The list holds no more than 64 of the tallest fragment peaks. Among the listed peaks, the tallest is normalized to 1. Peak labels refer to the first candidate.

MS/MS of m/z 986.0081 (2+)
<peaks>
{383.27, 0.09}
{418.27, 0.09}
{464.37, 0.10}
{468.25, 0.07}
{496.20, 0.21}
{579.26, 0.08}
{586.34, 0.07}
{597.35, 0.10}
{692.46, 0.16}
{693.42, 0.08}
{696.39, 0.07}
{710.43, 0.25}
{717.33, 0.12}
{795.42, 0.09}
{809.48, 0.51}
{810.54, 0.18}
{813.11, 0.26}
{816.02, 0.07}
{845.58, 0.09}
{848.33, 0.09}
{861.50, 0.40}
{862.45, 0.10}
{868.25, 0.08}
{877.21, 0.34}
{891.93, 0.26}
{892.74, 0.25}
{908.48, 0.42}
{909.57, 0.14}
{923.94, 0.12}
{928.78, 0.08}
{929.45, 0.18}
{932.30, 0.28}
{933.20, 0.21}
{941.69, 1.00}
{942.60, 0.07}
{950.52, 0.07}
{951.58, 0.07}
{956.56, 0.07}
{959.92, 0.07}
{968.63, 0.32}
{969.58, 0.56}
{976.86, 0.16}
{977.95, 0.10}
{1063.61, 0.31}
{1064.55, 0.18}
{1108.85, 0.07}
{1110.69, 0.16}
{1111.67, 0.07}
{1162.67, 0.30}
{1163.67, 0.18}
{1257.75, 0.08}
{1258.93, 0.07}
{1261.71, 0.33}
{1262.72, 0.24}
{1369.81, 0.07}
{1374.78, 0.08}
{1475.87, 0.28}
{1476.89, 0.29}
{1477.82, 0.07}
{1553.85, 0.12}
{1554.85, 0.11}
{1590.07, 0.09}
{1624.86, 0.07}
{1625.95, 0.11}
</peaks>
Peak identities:
418.27: y4
861.50: y8
1063.61: y10
1162.67: y11
1261.71: y12
1374.78: y13
1475.87: y14
891.93: y16^2
383.27: b3
496.20: b4
597.35: b5
710.43: b6
809.48: b7
908.48: b8
1110.69: b10
1553.85: b14
1624.86: b15
813.11: b15^2
877.21: b16^2
941.69: b17^2
579.26: b5-H2O
692.46: b6-H2O
468.25: a4
976.86: p-H2O^2
810.54: b7 iso1
862.45: y8 iso1
909.57: b8 iso1
1064.55: y10 iso1
1111.67: b10 iso1
1163.67: y11 iso1
1262.72: y12 iso1
1476.89: y14 iso1
1554.85: b14 iso1
Assignment: TSH(+57.02)ITIVVSDGKEEAKEA
Posterior probability: 60%
Could also be: (+57.02)-TSHITIVVSDGKEEAKEA - 30%
The peaks do not settle the modification site.
Taxon: Staphylococcus aureus

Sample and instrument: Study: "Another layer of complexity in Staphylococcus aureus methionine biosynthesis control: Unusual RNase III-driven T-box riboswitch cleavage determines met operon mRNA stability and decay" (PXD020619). This sample is of Staphylococcus aureus subsp. aureus str. Newman origin. The sample was digested using trypsin. Frag. method: CID. MS2 resolution: low (0.5 m/z tolerance).